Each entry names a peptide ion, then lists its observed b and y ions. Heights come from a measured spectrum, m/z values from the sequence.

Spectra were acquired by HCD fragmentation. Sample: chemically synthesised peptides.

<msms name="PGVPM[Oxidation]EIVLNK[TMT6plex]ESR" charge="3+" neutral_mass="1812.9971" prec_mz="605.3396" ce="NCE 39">
<mz_values>155.081 175.119 254.150 262.151 351.203 391.194 431.751 488.293 537.827 594.369 658.890 732.408 748.451 780.935 820.450 830.469 862.494 975.578 1074.647 1187.731 1316.774</mz_values>
<intensity_values>100 15 18 19 2 2 6 8 22 23 39 11 6 16 3 5 5 7 6 2 2</intensity_values>
<annotation>"b2" "y1" "b3" "y2" "b4" "y3" "y5++" "y6++" "y7++" "y8++" "y9++" "y10++" "y4" "y11++" "b13++" "y12++" "y5" "y6" "y7" "y8" "y9"</annotation>
</msms>

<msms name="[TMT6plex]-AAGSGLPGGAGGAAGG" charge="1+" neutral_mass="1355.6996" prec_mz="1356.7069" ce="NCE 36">
<mz_values>204.098 301.207 372.244 389.178 429.266 516.298 517.237 573.319 671.311 686.403 783.456 840.478 897.499 968.536 1025.558 1082.579 1153.616 1224.653</mz_values>
<intensity_values>1 25 19 2 14 27 1 100 24 54 2 6 7 4 2 4 2 1</intensity_values>
<annotation>"y3" "b1" "b2" "y6" "b3" "b4" "y8" "b5" "y10" "b6" "b7" "b8" "b9" "b10" "b11" "b12" "b13" "b14"</annotation>
</msms>

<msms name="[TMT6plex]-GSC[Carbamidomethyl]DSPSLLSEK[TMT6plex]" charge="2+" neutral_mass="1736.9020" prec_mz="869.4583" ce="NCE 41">
<mz_values>287.192 374.224 376.276 505.318 534.254 545.321 592.350 649.281 705.434 736.313 818.518 833.366 905.551 920.398 1002.603 1033.482 1089.635 1146.566 1233.598 1362.641</mz_values>
<intensity_values>15 11 39 14 11 4 27 100 14 26 5 3 3 24 10 14 8 6 1 2</intensity_values>
<annotation>"b1" "b2" "y1" "y2" "b3" "y8++" "y3" "b4" "y4" "b5" "y5" "b6" "y6" "b7" "y7" "b8" "y8" "b9" "b10" "b11"</annotation>
</msms>

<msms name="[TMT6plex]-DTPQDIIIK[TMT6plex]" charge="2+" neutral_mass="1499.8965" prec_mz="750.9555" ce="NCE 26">
<mz_values>345.197 376.276 446.245 489.360 602.444 715.528 786.383 830.555 899.467 1012.551 1055.666 1125.635 1156.714</mz_values>
<intensity_values>28 31 41 18 20 86 100 7 23 30 76 33 31</intensity_values>
<annotation>"b1" "y1" "b2" "y2" "y3" "y4" "b5" "y5" "b6" "b7" "y7" "b8" "y8"</annotation>
</msms>

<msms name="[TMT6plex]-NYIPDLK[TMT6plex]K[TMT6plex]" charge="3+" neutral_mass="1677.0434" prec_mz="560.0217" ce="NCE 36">
<mz_values>344.213 367.270 376.276 423.812 481.326 507.276 529.852 586.394 620.361 651.895 667.926 733.534 832.440 846.618 945.524 961.645 1058.697 1171.781</mz_values>
<intensity_values>21 2 14 100 2 41 53 11 42 6 9 3 38 5 2 3 32 2</intensity_values>
<annotation>"b1" "y2++" "y1" "y3++" "y4++" "b2" "y5++" "y6++" "b3" "b7++" "y7++" "y2" "b5" "y3" "b6" "y4" "y5" "y6"</annotation>
</msms>

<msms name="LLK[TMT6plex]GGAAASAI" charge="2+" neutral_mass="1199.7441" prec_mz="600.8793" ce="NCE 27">
<mz_values>132.102 203.139 227.175 290.171 361.208 385.260 420.779 432.245 456.297 487.795 499.813 535.332 544.337 584.433 617.325 641.455 698.476 769.513 840.550 911.588 974.583 998.620 1069.657</mz_values>
<intensity_values>15 28 4 24 14 8 27 8 64 4 91 100 9 36 4 5 6 28 37 42 9 14 8</intensity_values>
<annotation>"y1" "y2" "b2" "y3" "y4" "b6++" "b7++" "y5" "b8++" "y9++" "b9++" "b10++" "y10++" "b3" "y8" "b4" "b5" "b6" "b7" "b8" "y9" "b9" "b10"</annotation>
</msms>

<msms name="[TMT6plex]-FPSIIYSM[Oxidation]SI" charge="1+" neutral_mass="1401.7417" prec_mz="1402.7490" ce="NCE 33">
<mz_values>366.169 377.239 453.201 474.291 561.323 616.265 674.407 787.492 950.555 1026.518 1037.587 1184.622 1271.654</mz_values>
<intensity_values>3 100 3 7 37 4 97 95 53 7 37 4 3</intensity_values>
<annotation>"y3" "b1" "y4" "b2" "b3" "y5" "b4" "b5" "b6" "y9" "b7" "b8" "b9"</annotation>
</msms>

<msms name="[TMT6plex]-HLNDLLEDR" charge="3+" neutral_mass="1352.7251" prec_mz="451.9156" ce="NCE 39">
<mz_values>175.119 184.118 240.660 290.146 297.682 355.195 367.229 419.188 480.313 532.273 594.356 645.357 709.383 760.384 822.467 874.427</mz_values>
<intensity_values>44 11 3 33 30 58 100 34 21 50 7 17 33 10 2 5</intensity_values>
<annotation>"y1" "b1++" "b2++" "y2" "b3++" "b4++" "b1" "y3" "b2" "y4" "b3" "y5" "b4" "y6" "b5" "y7"</annotation>
</msms>